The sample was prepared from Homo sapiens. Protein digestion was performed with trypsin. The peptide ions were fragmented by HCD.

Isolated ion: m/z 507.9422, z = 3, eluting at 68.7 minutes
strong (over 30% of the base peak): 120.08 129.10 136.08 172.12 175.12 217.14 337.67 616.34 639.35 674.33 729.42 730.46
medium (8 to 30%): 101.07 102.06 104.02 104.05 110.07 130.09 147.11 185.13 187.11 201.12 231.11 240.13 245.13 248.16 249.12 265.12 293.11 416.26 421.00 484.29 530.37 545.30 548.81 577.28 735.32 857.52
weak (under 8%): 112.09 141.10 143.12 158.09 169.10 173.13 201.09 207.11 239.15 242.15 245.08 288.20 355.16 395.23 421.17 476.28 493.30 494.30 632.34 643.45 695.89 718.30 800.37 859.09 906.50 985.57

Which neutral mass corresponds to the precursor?
M = (m/z − 1.00728) × 3 = 1520.805 Da.

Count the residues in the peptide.
It contains 12 residues.

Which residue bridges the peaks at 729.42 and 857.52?
Subtraction gives 128.10, which matches the residue mass of lysine (K) (128.09).

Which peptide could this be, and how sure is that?
MIYEQKIAELQR
Confidence in the match: high
Other contenders: none

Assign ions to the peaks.
175.12 -> y1; 416.26 -> y3; 545.30 -> y4; 616.34 -> y5; 729.42 -> y6; 857.52 -> y7; 985.57 -> y8; 493.30 -> y8^2+; 639.35 -> y10^2+; 695.89 -> y11^2+; 245.13 -> b2; 158.09 -> y1-NH3; 484.29 -> y8-H2O^2+; 548.81 -> y9-H2O^2+; 217.14 -> a2; 421.17 -> internal YEQ; 101.07 -> imm. Q; 102.06 -> imm. E; 104.05 -> imm. M; 112.09 -> imm. R-NH3; 136.08 -> imm. Y